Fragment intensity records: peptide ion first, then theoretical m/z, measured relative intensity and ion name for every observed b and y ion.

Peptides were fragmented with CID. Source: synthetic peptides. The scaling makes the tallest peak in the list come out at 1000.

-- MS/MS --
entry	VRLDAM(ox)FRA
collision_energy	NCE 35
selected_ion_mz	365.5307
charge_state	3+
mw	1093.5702
# ProductMz | Relative | Ion
197.116 | 44 | y3++
242.648 | 67 | b4++
246.156 | 100 | y2
256.177 | 67 | b2
270.634 | 333 | y4++
278.166 | 67 | b5++
306.152 | 456 | y5++
351.684 | 689 | b6++
393.224 | 1000 | y3
420.208 | 100 | y7++
425.218 | 22 | b7++
484.288 | 233 | b4
498.258 | 67 | y8++
503.269 | 133 | b8++
540.260 | 78 | y4
555.325 | 256 | b5
702.360 | 22 | b6

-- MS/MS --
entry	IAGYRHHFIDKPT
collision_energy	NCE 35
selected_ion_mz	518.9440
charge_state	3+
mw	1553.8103
# ProductMz | Relative | Ion
185.128 | 40 | b2
217.118 | 110 | y2
345.213 | 60 | y3
349.690 | 20 | b6++
360.700 | 20 | y6++
405.213 | 60 | b4
418.220 | 300 | b7++
429.229 | 380 | y7++
460.240 | 60 | y4
491.754 | 420 | b8++
497.759 | 50 | y8++
548.296 | 100 | b9++
561.314 | 30 | b5
573.324 | 200 | y5
575.809 | 20 | y9++
605.809 | 140 | b10++
657.341 | 30 | y10++
669.857 | 350 | b11++
685.852 | 1000 | y11++
698.373 | 280 | b6
718.383 | 20 | b12++
720.393 | 190 | y6
721.370 | 710 | y12++
835.432 | 50 | b7
857.452 | 10 | y7
982.501 | 20 | b8

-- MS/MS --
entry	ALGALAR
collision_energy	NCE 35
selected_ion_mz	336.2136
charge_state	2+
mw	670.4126
# ProductMz | Relative | Ion
175.119 | 30 | y1
185.128 | 360 | b2
242.150 | 20 | b3
244.153 | 10 | y5++
246.156 | 40 | y2
300.695 | 30 | y6++
313.187 | 70 | b4
359.240 | 100 | y3
426.271 | 50 | b5
430.277 | 30 | y4
487.299 | 1000 | y5
497.308 | 10 | b6

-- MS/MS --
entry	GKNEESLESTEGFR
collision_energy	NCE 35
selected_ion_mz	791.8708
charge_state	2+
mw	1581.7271
# ProductMz | Relative | Ion
300.167 | 30 | b3
322.187 | 10 | y2
379.209 | 220 | y3
413.190 | 10 | y7++
429.209 | 90 | b4
444.209 | 10 | b8++
508.251 | 130 | y4
513.249 | 20 | y9++
558.252 | 170 | b5
577.770 | 20 | y10++
609.299 | 260 | y5
642.291 | 30 | y11++
645.284 | 110 | b6
696.331 | 910 | y6
699.313 | 40 | y12++
704.815 | 40 | b13++
758.368 | 250 | b7
763.360 | 110 | y13++
825.374 | 780 | y7
887.411 | 240 | b8
938.458 | 410 | y8
974.443 | 80 | b9
1025.490 | 1000 | y9
1075.490 | 60 | b10
1154.532 | 430 | y10
1204.533 | 150 | b11
1261.554 | 30 | b12
1283.575 | 340 | y11
1397.618 | 470 | y12
1408.623 | 100 | b13

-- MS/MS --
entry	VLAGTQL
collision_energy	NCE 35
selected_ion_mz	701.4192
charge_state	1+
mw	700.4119
# ProductMz | Relative | Ion
213.160 | 22 | b2
260.160 | 121 | y2
284.197 | 22 | b3
341.218 | 44 | b4
361.208 | 121 | y3
418.230 | 165 | y4
442.266 | 286 | b5
489.267 | 857 | y5
570.325 | 1000 | b6
602.351 | 66 | y6

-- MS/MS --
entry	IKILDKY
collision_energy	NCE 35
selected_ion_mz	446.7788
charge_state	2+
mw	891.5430
# ProductMz | Relative | Ion
182.081 | 140 | y1
242.186 | 240 | b2
310.176 | 170 | y2
355.270 | 140 | b3
356.242 | 80 | b6++
390.237 | 370 | y6++
425.203 | 130 | y3
468.354 | 40 | b4
538.287 | 230 | y4
583.381 | 180 | b5
651.371 | 1000 | y5
711.476 | 180 | b6
779.466 | 100 | y6

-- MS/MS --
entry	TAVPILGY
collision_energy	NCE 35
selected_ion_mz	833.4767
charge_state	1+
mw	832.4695
# ProductMz | Relative | Ion
352.187 | 50 | y3
482.297 | 70 | b5
562.324 | 1000 | y5
595.381 | 380 | b6
652.403 | 200 | b7
661.392 | 90 | y6

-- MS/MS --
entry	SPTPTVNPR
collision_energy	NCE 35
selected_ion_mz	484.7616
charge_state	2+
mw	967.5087
# ProductMz | Relative | Ion
185.092 | 88 | b2
272.172 | 44 | y2
286.140 | 118 | b3
342.195 | 221 | y6++
386.215 | 88 | y3
392.719 | 603 | y7++
441.246 | 88 | y8++
583.309 | 15 | b6
586.331 | 88 | y5
683.383 | 1000 | y6
697.352 | 15 | b7
784.431 | 162 | y7

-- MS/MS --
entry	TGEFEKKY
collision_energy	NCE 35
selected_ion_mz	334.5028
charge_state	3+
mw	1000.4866
# ProductMz | Relative | Ion
159.076 | 20 | b2
182.081 | 10 | y1
219.639 | 20 | y3++
357.695 | 50 | y5++
410.714 | 20 | b7++
422.216 | 110 | y6++
450.727 | 1000 | y7++

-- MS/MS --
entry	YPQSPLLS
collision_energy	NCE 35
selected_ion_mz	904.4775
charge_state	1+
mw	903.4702
# ProductMz | Relative | Ion
389.182 | 40 | b3
429.271 | 230 | y4
476.214 | 300 | b4
516.303 | 100 | y5
573.267 | 30 | b5
644.361 | 40 | y6
686.351 | 210 | b6
741.414 | 110 | y7
799.435 | 1000 | b7

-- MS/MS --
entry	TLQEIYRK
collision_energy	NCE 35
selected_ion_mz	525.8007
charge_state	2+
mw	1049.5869
# ProductMz | Relative | Ion
215.139 | 227 | b2
303.214 | 136 | y2
343.198 | 114 | b3
354.706 | 11 | y5++
418.735 | 920 | y6++
452.748 | 34 | b7++
466.277 | 523 | y3
472.240 | 250 | b4
475.277 | 250 | y7++
579.361 | 466 | y4
585.324 | 57 | b5
708.404 | 864 | y5
748.388 | 11 | b6
836.462 | 1000 | y6
904.489 | 216 | b7

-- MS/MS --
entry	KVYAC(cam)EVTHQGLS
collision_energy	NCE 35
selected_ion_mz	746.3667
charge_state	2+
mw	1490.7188
# ProductMz | Relative | Ion
391.234 | 20 | b3
404.214 | 40 | y4
462.271 | 20 | b4
541.273 | 70 | y5
544.763 | 80 | b9++
608.793 | 290 | b10++
622.302 | 40 | b5
637.303 | 330 | b11++
642.321 | 110 | y6
682.319 | 20 | y12++
693.845 | 1000 | b12++
850.413 | 110 | b7
870.432 | 30 | y8
951.460 | 70 | b8
1030.462 | 70 | y9
1088.519 | 170 | b9
1101.499 | 60 | y10
1264.563 | 120 | y11
1363.631 | 50 | y12